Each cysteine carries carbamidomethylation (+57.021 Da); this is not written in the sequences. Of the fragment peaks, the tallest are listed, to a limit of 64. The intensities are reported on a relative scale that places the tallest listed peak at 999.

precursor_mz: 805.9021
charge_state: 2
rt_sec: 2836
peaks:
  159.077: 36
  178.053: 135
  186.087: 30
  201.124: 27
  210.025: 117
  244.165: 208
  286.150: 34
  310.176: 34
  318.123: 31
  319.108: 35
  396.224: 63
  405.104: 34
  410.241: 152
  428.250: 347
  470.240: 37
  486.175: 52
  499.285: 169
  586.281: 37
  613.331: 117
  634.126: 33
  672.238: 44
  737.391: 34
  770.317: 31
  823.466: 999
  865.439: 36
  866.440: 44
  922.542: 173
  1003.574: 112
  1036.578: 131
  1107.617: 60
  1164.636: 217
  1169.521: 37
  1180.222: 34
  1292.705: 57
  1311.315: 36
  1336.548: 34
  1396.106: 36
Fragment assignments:
| m/z | ion |
|---|---|
| 159.077 | b2 |
| 186.087 | int(AN) |
| 244.165 | y2 |
| 319.108 | b3 |
| 396.224 | int(PINA) |
| 410.241 | y4-H2O |
| 428.250 | y4 |
| 486.175 | b6-H2O |
| 499.285 | y5 |
| 613.331 | y6 |
| 672.238 | b8-NH3 |
| 770.317 | b9-H2O |
| 823.466 | y8 |
| 922.542 | y9 |
| 1036.578 | y10 |
| 1107.617 | y11 |
| 1164.636 | y12 |
| 1292.705 | y14 |
Peptide candidates:
  TGCGAGANVPINAPSPK | almost certain
PTMs: only the fixed ones
Molecular formula: C67H111N21O23S
Calculated mass: 1609.7882 Da
Matched intensity: 76%
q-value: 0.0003
Species: Salmo salar
Neutral mass: 1609.790 Da
Order not fixed by the main ion series: T1-G2, G4-A5, P10-I11, P14-S15, P16-K17

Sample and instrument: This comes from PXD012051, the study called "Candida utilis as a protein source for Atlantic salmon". Sample species: Salmo salar. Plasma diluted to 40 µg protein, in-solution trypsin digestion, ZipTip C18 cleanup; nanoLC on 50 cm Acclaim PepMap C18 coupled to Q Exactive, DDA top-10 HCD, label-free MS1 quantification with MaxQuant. Experimental condition: material: blood plasma. Proteins were subjected to digestion with trypsin. MS/MS acquired on Q Exactive.